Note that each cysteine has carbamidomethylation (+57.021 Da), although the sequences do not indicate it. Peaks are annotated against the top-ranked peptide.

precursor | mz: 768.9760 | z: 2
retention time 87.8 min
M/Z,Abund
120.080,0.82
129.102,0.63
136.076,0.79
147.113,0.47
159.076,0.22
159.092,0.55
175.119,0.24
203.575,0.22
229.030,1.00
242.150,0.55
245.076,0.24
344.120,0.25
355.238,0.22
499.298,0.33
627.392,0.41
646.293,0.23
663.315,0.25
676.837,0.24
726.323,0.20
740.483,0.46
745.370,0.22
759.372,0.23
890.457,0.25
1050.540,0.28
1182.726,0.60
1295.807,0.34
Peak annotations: y1 +R at 175.119 | y4 +PVQ at 499.298 | y5 +K at 627.392 | y6 +I at 740.483 | y10 at 1182.726 | y11 +L at 1295.807 | b2 +LQ at 242.150 | b3 +L at 355.238
Shortlist:
- LQLTDLLIKPVQR (prob. 99%)
Error: -1.6 ppm | Matched intensity: 31% | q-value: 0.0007 | From protein: Triple functional domain protein (TRIO, O75962) | Position in protein: 2091-2103 | Organism: Homo sapiens | Residues the ladder does not order: L1-Q2, T4-L7, P10-Q12

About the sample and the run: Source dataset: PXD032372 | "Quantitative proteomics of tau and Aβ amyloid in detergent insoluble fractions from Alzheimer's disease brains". Derived from Homo sapiens. Sample conditions: material: frontal cortex; clinical group: Alzheimer's disease. Digestion of the proteins employed trypsin. Fragment spectra were generated by HCD and measured on Orbitrap Eclipse.